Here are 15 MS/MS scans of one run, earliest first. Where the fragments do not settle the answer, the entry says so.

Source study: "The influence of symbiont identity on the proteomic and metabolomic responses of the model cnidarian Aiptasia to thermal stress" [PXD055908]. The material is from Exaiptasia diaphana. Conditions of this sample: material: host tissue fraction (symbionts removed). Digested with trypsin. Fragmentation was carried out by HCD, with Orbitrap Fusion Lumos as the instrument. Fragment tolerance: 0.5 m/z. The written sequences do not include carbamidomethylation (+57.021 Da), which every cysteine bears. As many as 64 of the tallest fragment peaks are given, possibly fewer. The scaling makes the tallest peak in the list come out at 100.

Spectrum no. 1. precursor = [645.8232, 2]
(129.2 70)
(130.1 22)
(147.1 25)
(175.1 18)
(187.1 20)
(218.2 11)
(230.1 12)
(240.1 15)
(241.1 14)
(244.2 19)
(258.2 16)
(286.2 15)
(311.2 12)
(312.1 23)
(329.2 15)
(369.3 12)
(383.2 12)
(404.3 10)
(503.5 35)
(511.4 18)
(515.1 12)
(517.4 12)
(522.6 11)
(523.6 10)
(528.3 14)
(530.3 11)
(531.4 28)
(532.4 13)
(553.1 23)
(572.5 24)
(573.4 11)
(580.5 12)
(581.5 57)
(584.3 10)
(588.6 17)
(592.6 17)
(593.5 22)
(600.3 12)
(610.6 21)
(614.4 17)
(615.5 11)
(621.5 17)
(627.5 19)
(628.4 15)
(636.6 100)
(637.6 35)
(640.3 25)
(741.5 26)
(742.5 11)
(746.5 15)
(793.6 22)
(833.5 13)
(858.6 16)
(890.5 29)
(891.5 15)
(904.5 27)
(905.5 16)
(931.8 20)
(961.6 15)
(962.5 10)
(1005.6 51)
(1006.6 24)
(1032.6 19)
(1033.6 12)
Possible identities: {"QEAAGSTPSGSVAK at M+1": "99%"}
Elemental formula: C52H88N16O22 | Matched intensity: 39% | Source protein: Hydroxysteroid dehydrogenase-like protein 2 (A0A913X6L5) | Residues: 293-306 | Stretches of unproven order: T7-G10, S11-V12
Fragment annotation: y1-H2O = 129.2, y1 = 147.1, y2 = 218.2, a2 = 230.1, b2-H2O = 240.1, b2 = 258.2, b3-H2O = 311.2, b3-NH3 = 312.1, b3 = 329.2, b4-NH3 = 383.2, y4 = 404.3, y6-H2O = 530.3, y13^2+ = 581.5, p-H2O^2+ = 636.6, y8 = 746.5, y9 = 833.5, y10 = 890.5, y10 isotope = 891.5, y11 = 961.6, y11 isotope = 962.5, y12 = 1032.6, y12 isotope = 1033.6

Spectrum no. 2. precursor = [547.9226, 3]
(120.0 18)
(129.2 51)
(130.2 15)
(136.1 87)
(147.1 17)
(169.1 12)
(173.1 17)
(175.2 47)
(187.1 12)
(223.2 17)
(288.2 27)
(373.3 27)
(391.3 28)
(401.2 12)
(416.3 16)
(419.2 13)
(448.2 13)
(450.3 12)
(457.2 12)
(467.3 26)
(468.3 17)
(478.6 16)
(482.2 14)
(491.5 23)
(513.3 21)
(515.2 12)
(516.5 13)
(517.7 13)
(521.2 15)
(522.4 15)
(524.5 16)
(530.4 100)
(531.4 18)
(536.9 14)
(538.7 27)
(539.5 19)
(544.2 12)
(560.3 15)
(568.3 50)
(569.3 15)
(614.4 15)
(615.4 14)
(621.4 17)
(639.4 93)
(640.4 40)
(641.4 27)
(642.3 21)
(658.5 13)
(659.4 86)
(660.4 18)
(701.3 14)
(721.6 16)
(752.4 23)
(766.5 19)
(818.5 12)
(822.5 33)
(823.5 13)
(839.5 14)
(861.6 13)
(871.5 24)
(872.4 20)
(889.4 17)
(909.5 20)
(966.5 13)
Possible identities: {"NKDDANSGSIATYER at M+1": "99%"}
Elemental formula: C66H105N21O28 | Matched intensity: 34% | Source protein: Integrin alpha-2 domain-containing protein (A0A913YL86) | Residues: 78-92 | Stretches of unproven order: N1-A5, N6-S7, Y13-E14
Fragment annotation: immonium Y = 136.1, y1 = 175.2, b7^2+ = 373.3, y3-NH3 = 450.3, y3 = 467.3, b5 = 544.2, y4 = 568.3, y4 isotope = 569.3, y5 = 639.4, y5 isotope = 640.4, y6 = 752.4, y7-NH3 = 822.5, y7-NH3 isotope = 823.5, y7 = 839.5, b9 = 889.4, y9-NH3 = 966.5

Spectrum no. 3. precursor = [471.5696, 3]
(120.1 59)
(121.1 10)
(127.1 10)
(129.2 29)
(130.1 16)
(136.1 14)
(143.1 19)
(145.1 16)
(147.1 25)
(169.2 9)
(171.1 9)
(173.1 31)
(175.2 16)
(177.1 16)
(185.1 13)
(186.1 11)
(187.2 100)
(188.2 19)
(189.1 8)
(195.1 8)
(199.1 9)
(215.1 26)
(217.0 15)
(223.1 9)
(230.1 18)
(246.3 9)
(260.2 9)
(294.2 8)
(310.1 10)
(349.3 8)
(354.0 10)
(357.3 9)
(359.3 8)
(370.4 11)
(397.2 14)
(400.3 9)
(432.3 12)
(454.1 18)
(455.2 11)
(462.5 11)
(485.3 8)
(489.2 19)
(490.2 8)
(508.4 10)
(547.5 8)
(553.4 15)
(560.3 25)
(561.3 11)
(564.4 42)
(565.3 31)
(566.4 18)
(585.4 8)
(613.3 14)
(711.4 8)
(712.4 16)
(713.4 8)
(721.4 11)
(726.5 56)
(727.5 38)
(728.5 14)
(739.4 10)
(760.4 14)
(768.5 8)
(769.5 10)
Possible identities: {"GHVCVVSIAGPCR at M+1": "90%"}
Elemental formula: C58H98N20O17S2 | Matched intensity: 19% | Stretches of unproven order: G1-H2, C4-V5, P11-C12
Fragment annotation: y1 = 175.2, b2-H2O = 177.1, b2 = 195.1, b3 = 294.2, b7^2+ = 370.4, y3 = 432.3, b9^2+ = 462.5, y4 = 489.2, y4 isotope = 490.2, b5 = 553.4, y5 = 560.3, y5 isotope = 561.3, a7 = 711.4, b7-H2O = 721.4, b7 = 739.4, y7 = 760.4

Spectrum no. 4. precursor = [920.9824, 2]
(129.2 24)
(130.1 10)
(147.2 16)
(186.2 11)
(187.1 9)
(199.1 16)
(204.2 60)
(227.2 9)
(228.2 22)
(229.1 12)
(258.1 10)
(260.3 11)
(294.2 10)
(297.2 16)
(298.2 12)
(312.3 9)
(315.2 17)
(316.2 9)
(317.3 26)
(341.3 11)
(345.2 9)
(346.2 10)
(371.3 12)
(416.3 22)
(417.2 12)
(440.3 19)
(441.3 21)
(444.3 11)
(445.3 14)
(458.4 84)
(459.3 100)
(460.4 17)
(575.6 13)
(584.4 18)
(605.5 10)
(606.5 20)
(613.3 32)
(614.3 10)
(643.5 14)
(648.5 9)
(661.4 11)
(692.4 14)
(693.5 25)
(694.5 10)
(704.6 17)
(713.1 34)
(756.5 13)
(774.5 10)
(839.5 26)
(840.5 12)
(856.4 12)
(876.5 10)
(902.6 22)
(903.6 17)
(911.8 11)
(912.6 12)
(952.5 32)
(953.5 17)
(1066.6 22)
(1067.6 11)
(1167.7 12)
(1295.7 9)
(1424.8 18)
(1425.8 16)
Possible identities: {"VRDQNPELNTQEVIGK at M+1": "99%"}
Elemental formula: C77H130N24O28 | Matched intensity: 47% | Source protein: HMG box domain-containing protein (A0A913WQK3) | Residues: 135-150 | Stretches of unproven order: V1-D3, Q4-N5, P6-E7
Fragment annotation: y1-H2O = 129.2, y1 = 147.2, y2-H2O = 186.2, y2 = 204.2, a2 = 228.2, y3 = 317.3, b3 = 371.3, y4 = 416.3, b10^2+ = 584.4, b5 = 613.3, b5 isotope = 614.3, b11^2+ = 648.5, b6-H2O = 692.4, b6-NH3 = 693.5, b6-NH3 isotope = 694.5, b12^2+ = 713.1, y7-H2O = 756.5, y7 = 774.5, b7 = 839.5, b7 isotope = 840.5, p-H2O^2+ = 911.8, b8 = 952.5, b8 isotope = 953.5, b9 = 1066.6, b9 isotope = 1067.6, b10 = 1167.7, b11 = 1295.7, b12 = 1424.8, b12 isotope = 1425.8

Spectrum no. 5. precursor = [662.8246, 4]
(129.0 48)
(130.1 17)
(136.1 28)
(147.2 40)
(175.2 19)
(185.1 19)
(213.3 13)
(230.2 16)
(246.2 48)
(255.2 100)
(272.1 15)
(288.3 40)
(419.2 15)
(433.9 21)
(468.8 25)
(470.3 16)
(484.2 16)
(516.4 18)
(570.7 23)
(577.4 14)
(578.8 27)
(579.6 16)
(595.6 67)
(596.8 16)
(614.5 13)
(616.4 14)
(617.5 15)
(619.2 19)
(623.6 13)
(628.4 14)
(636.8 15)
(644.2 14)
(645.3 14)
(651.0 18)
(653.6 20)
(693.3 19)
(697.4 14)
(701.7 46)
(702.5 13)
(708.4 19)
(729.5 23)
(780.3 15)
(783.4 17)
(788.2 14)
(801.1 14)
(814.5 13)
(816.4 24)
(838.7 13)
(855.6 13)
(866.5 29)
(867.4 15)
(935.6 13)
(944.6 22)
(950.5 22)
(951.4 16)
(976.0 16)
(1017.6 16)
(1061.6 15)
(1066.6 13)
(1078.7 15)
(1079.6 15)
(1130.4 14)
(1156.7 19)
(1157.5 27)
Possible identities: {"DNGDGTHTVSYVPDKPGRYNIDVK at M+1": "90%"}
Elemental formula: C114H175N33O40 | Matched intensity: 28% | Source protein: Calponin-homology (CH) domain-containing protein (A0A913WYH0) | Residues: 1685-1708 | Stretches of unproven order: D1-H7, T8-V12, P13-D14, P16-D22
Fragment annotation: y1-H2O = 129.0, immonium Y = 136.1, y1 = 147.2, b2 or b5^2+ = 230.2, y2 = 246.2, y10^2+ = 595.6, b7 = 697.4, y12^2+ = 701.7, b8-H2O = 780.3, y17^2+ = 976.0, y9 = 1061.6, b20-H2O^2+ = 1078.7, b11-NH3 = 1130.4

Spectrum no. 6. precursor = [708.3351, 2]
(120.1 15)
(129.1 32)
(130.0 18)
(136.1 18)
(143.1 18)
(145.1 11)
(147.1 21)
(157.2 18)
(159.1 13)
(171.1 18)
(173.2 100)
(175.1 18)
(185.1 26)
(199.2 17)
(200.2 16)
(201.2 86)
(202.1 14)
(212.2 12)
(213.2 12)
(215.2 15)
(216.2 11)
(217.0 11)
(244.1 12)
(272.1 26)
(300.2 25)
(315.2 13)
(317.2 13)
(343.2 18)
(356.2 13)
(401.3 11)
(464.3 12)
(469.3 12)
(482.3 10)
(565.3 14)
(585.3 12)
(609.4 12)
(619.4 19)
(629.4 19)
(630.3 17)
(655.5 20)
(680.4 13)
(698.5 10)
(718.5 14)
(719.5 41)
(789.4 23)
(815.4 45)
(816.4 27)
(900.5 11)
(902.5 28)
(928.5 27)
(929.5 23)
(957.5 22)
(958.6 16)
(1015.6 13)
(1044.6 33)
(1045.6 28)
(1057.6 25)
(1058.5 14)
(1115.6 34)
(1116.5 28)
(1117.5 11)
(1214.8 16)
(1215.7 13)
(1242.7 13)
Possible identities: {"ATGGAELGEFGSYR at M+1": "99%"}
Elemental formula: C61H91N17O22 | Matched intensity: 30% | Source protein: Uncharacterized protein (A0A913XKM9) | Residues: 275-288 | Stretches of unproven order: A1-T2, G3-A5, G8-E9, G11-Y13
Fragment annotation: immonium F = 120.1, immonium Y = 136.1, a2 = 145.1, y1-H2O = 157.2, b2 = 173.2, y1 = 175.1, b3-H2O = 212.2, y4-H2O = 464.3, b6-H2O = 469.3, y4 = 482.3, y5 = 629.4, y7 = 815.4, y7 isotope = 816.4, y8 = 928.5, y9 = 1057.6, y9 isotope = 1058.5, y12 = 1242.7

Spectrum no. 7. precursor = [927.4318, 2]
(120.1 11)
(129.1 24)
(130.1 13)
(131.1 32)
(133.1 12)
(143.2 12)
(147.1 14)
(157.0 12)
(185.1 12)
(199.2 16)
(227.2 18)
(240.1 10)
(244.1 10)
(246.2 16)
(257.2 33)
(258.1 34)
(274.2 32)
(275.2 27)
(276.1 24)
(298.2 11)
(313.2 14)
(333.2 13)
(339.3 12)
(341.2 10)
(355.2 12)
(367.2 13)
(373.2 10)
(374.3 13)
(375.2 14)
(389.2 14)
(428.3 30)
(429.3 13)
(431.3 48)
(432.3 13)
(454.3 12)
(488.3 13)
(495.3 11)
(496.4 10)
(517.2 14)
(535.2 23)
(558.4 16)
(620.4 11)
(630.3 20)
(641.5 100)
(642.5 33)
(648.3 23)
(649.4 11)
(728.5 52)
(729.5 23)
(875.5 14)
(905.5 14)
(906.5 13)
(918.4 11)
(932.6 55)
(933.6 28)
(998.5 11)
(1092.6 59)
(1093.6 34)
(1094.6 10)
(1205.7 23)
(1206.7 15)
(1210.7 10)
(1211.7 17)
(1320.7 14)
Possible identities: {"ICDGSDLCGFSPLGVQK at M+1": "99%"}
Elemental formula: C78H125N21O27S2 | Matched intensity: 61% | Source protein: MAM and LDL-receptor class A domain-containing protein 1-like (A0A913XHN7) | Residues: 6640-6656 | Stretches of unproven order: I1-C2, G4-S5, P12-L13, V15-Q16
Fragment annotation: immonium F = 120.1, y1-H2O = 129.1, y1 = 147.1, a2 = 246.2, y2-H2O = 257.2, y2-NH3 = 258.1, b2 = 274.2, y3 = 374.3, b3 = 389.2, b4-H2O = 428.3, y4 = 431.3, y4 isotope = 432.3, a6 = 620.4, b6-H2O = 630.3, y6 = 641.5, y6 isotope = 642.5, b6 = 648.3, b6 isotope = 649.4, y7 = 728.5, y7 isotope = 729.5, y8 = 875.5, y9 = 932.6, y9 isotope = 933.6, y10 = 1092.6, y10 isotope = 1093.6, y11 = 1205.7, y11 isotope = 1206.7, y12 = 1320.7

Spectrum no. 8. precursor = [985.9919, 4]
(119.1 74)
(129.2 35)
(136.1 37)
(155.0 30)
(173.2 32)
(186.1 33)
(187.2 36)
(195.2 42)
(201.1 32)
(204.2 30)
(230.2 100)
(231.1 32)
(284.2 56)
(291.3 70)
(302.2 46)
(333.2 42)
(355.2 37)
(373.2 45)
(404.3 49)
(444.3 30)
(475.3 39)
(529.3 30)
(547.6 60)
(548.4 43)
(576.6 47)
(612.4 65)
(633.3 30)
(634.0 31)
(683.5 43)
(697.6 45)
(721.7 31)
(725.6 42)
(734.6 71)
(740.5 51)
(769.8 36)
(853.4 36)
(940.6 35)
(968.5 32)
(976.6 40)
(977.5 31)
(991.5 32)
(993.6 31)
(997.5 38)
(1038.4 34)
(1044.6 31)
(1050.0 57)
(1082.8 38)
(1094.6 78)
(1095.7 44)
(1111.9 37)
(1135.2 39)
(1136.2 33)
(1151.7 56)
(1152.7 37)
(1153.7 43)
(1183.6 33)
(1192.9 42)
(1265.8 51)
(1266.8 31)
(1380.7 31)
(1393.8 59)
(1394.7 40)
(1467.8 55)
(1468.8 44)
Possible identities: {"TQGGTYSVGTGPIYDHTIQQGVVLSDNGPGSLQHALSGK at M+1": "98%"}
Elemental formula: C170H267N49O59 | Matched intensity: 41% | Source protein: MAM domain-containing protein (A0A913XHK4) | Residues: 580-618 | Stretches of unproven order: T1-Q2, G3-Y6, S7-H16, T17-L24, G38-K39
Fragment annotation: y1-H2O = 129.2, immonium Y = 136.1, y2 = 204.2, b2 = 230.2, y3 = 291.3, y4 = 404.3, y5 = 475.3, y6 = 612.4, y13^2+ = 633.3, y7 = 740.5, y8 = 853.4, y9 = 940.6, y10 = 997.5, y11 = 1094.6, y11 isotope = 1095.7, y33^3+ = 1111.9, y12 = 1151.7, y12 isotope = 1152.7, y23^2+ = 1153.7, y13 = 1265.8, y13 isotope = 1266.8, y14 = 1380.7, y15 = 1467.8, y15 isotope = 1468.8

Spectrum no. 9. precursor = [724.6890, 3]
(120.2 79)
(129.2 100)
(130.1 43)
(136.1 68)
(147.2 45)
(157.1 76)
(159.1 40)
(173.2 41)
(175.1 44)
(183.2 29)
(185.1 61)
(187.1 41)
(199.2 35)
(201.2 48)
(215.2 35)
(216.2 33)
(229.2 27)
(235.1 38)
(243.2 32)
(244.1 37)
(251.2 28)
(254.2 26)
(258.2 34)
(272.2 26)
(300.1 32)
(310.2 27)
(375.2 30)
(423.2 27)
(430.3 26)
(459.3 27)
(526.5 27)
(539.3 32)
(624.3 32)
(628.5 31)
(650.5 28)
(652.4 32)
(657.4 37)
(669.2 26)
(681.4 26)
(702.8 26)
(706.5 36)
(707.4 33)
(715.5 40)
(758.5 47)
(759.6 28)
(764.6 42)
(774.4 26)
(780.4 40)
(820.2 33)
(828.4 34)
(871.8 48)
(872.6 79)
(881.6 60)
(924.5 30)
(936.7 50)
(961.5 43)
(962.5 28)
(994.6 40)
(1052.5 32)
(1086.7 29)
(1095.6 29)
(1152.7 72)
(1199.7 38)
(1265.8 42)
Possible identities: {"ADLESQYQAIKDEYEQLK at M+1": "99%"}
Elemental formula: C95H147N23O35 | Matched intensity: 25% | Source protein: non-specific serine/threonine protein kinase (A0A913WT59) | Stretches of unproven order: A1-D2, S5-Q6, Y7-I10, D12-L17
Fragment annotation: y1-H2O = 129.2, immonium Y = 136.1, y1 = 147.2, a2 = 159.1, b2 = 187.1, a3 = 272.2, b3 = 300.1, b11^2+ = 624.3, y12^2+ = 764.6, y13^2+ or b14^2+ = 828.4, y14^2+ = 871.8, y7 = 924.5, y15^2+ = 936.7, y8 = 1052.5

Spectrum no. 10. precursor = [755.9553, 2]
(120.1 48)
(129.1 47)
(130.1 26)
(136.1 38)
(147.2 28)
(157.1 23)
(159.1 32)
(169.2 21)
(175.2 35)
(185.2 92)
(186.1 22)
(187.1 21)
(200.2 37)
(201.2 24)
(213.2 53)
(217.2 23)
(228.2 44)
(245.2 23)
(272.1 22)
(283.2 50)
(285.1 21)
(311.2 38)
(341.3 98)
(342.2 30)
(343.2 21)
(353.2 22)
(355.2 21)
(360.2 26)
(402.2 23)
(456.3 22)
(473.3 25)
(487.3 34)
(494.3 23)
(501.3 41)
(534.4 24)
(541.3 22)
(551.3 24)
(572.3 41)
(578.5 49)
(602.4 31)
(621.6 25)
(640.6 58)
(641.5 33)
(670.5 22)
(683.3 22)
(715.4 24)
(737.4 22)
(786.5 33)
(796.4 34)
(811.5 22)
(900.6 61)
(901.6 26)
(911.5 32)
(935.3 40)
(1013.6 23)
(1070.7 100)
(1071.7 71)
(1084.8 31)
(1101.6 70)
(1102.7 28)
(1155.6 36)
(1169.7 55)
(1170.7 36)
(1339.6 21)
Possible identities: {"IVQVGLNALDNILK at M+1": "99%"}
Elemental formula: C68H120N18O20 | Matched intensity: 36% | Source protein: Importin subunit alpha (A0A913XZG5) | Residues: 427-440 | Stretches of unproven order: I1-V2, N11-L13
Fragment annotation: y1-H2O = 129.1, y1 = 147.2, a2 = 185.2, b2 = 213.2, b3 = 341.3, y4 = 487.3, y5 = 602.4, y6 = 715.4, y7 = 786.5, y8 = 900.6, y8 isotope = 901.6, y9 = 1013.6, y10 = 1070.7, y10 isotope = 1071.7, y11 = 1169.7, y11 isotope = 1170.7

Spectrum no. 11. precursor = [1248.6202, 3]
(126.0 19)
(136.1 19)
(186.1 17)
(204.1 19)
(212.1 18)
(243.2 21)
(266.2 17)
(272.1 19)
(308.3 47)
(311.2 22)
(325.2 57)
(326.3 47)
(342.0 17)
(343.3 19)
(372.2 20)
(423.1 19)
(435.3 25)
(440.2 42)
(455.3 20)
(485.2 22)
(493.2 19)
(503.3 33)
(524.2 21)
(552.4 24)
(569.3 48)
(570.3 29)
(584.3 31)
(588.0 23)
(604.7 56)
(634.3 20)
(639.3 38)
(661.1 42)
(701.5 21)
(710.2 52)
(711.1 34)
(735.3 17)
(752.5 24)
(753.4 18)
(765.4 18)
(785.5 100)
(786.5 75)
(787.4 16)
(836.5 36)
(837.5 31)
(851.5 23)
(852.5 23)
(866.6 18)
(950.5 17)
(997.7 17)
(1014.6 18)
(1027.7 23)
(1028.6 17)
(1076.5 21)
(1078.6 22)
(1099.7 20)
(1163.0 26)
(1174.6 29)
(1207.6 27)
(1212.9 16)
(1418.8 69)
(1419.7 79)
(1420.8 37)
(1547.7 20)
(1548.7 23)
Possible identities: {"NPIDEPAVNQELVYGVDASAIEPFFNQPGKCPVK at M+1": "98%"}
Elemental formula: C168H256N42O53S | Matched intensity: 46% | Source protein: Calponin-homology (CH) domain-containing protein (A0A913WYH0) | Residues: 1836-1869 | Stretches of unproven order: N1-P2, P6-V8, L12-V13, Y14-S19, A20-I21, P23-F24, N26-Q27, P28-K30, P32-K34
Fragment annotation: immonium Y = 136.1, b2 = 212.1, b3 = 325.2, y3 = 343.3, b4-NH3 = 423.1, b4 = 440.2, y4-H2O = 485.2, y4 = 503.3, b5-NH3 = 552.4, b5 = 569.3, y10^2+ = 588.0, y7 = 785.5, b8 = 836.5, y15^2+ = 866.6, b9 = 950.5, b19-H2O^2+ = 997.7, y9 = 1027.7, y9 isotope = 1028.6, b10 = 1078.6, b22^2+ or y21^2+ = 1163.0, y10 = 1174.6, b11 = 1207.6, y12 = 1418.8, b13 = 1419.7, b13 isotope = 1420.8, y13 = 1547.7

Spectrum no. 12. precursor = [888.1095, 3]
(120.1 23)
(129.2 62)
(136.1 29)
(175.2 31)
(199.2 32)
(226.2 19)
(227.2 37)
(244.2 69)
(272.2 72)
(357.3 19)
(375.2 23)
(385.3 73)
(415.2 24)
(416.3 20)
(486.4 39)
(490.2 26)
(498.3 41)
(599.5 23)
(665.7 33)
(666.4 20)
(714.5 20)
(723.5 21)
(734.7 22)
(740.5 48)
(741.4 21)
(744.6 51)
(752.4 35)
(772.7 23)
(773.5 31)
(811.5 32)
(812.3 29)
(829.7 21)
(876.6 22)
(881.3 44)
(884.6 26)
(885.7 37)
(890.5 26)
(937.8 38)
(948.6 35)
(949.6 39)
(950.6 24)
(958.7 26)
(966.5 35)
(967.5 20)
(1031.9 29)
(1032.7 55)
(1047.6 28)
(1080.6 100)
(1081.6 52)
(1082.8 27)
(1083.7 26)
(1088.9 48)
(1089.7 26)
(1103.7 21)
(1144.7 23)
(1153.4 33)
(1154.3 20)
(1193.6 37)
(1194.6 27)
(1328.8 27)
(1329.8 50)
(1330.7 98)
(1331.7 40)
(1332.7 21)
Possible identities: {"IDKELFEQTINHINTIFDDAER at M+1": "98%"}
Elemental formula: C117H181N31O40 | Matched intensity: 32% | Source protein: Ras modification protein ERF4 (A0A913X336) | Residues: 44-65 | Stretches of unproven order: I1-K3, E7-N11, T15-I16, F17-D18, A20-E21
Fragment annotation: immonium F = 120.1, y1 = 175.2, b3 = 357.3, y3 = 375.2, b4 = 486.4, y4 = 490.2, b5 = 599.5, y6 = 752.4, y16^2+ = 958.7, y8 = 966.5, y8 isotope = 967.5, y17^2+ = 1031.9, y9 = 1080.6, y9 isotope = 1081.6, y18^2+ = 1088.9, y19^2+ = 1153.4, y10 = 1193.6, y10 isotope = 1194.6, y11 = 1330.7

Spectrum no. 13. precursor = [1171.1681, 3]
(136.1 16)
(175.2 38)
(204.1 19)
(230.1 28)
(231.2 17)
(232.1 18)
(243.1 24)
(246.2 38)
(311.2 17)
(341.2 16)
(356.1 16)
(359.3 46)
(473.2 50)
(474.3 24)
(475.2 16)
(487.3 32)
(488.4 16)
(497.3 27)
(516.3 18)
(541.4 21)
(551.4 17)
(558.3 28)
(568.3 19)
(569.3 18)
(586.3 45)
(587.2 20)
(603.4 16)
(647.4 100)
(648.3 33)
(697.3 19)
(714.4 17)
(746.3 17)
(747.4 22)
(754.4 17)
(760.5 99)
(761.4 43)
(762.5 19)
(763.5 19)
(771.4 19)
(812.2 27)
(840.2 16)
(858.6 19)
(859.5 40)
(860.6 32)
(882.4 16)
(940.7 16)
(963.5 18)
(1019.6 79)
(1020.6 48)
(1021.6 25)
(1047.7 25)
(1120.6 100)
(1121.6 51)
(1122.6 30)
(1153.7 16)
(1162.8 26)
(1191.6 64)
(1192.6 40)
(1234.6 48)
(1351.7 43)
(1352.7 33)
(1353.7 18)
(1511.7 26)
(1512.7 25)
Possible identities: {"TEQNIQGSLM[+15.9949]DDYCVTQCCATCVLCQLAR at M+1": "99%"}
Elemental formula: C139H228N42O52S6 | Matched intensity: 62% | Source protein: Uncharacterized protein (A0A913X643) | Residues: 128-156 | Stretches of unproven order: T1-N4, S8-C18
Fragment annotation: immonium Y = 136.1, y1 = 175.2, y2 = 246.2, b3-H2O or y3-H2O = 341.2, y3 = 359.3, b4 = 473.2, y4 = 487.3, a5 = 558.3, b5-H2O = 568.3, b5 = 586.3, b5 isotope = 587.2, y5 = 647.4, y5 isotope = 648.3, b6-NH3 = 697.3, b6 = 714.4, b7-NH3 = 754.4, y6 = 760.5, y6 isotope = 761.4, b7 = 771.4, y7 = 859.5, y8 = 1019.6, y8 isotope = 1020.6, y9 = 1120.6, y9 isotope = 1121.6, y10 = 1191.6, y10 isotope = 1192.6, y11 = 1351.7, y11 isotope = 1352.7, b13 or y12 = 1511.7

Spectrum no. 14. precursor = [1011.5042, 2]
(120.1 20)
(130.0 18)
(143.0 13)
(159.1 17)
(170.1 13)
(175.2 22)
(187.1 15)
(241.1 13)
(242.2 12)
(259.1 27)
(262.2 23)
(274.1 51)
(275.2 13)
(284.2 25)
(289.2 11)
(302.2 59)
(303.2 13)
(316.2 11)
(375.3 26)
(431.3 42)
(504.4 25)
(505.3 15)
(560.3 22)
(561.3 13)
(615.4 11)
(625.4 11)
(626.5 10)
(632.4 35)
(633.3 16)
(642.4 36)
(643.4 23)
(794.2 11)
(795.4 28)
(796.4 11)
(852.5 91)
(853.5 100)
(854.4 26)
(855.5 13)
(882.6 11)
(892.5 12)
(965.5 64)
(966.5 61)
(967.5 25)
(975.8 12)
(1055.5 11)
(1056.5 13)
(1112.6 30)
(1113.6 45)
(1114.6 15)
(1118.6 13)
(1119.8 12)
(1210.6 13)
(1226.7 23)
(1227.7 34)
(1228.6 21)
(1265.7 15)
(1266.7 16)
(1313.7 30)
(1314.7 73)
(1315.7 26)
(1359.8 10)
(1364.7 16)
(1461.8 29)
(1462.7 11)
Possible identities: {"WNEQVVFSELFPPLCR at M+1": "60%", "WN[+0.9840]EQVVFSELFPPLCR": "15%"}
Fragment annotation (best match): immonium F = 120.1, y1 = 175.2, b2-NH3 = 284.2, y3-NH3 = 431.3, y5-NH3 = 625.4, y5 = 642.4, y9 = 1118.6, y9 isotope = 1119.8, y10 = 1265.7, y11 = 1364.7

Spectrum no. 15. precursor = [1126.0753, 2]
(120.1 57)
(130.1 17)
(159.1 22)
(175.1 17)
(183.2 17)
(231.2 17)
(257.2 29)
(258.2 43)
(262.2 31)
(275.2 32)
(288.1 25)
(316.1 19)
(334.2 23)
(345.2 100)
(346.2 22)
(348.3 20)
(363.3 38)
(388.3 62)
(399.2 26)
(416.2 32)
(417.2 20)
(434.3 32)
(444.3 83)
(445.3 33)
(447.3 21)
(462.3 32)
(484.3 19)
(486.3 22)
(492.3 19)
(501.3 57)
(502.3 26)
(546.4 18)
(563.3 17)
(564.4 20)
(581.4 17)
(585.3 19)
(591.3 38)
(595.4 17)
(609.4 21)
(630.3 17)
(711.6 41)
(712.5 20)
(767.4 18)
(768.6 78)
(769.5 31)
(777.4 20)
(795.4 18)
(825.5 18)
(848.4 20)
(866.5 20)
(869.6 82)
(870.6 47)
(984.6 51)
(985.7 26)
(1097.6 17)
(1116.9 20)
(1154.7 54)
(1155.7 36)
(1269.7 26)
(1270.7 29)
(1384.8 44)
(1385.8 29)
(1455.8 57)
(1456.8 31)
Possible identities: {"GGFTVFWADDGLDTGPILLQK at M+1": "99%"}
Elemental formula: C105H156N24O31 | Matched intensity: 78% | Stretches of unproven order: G1-F3, P16-I17, Q20-K21
Fragment annotation: immonium F = 120.1, y1-NH3 = 130.1, immonium W = 159.1, y2-H2O = 257.2, y2-NH3 = 258.2, b3 = 262.2, y2 = 275.2, b4-H2O = 345.2, b4 = 363.3, y3 = 388.3, a5 = 434.3, b5-H2O = 444.3, b5-H2O isotope = 445.3, b5 = 462.3, y4-NH3 = 484.3, y4 = 501.3, y4 isotope = 502.3, a6 = 581.4, b6-H2O = 591.3, b6 = 609.4, y6 = 711.6, y6 isotope = 712.5, a7 = 767.4, y7 = 768.6, y7 isotope = 769.5, b7-H2O = 777.4, b7 = 795.4, b8-H2O = 848.4, b8 = 866.5, y8 = 869.6, y8 isotope = 870.6, y9 = 984.6, y9 isotope = 985.7, y10 = 1097.6, p-H2O^2+ = 1116.9, y11 = 1154.7, y11 isotope = 1155.7, y12 = 1269.7, y13 = 1384.8, y13 isotope = 1385.8, y14 = 1455.8, y14 isotope = 1456.8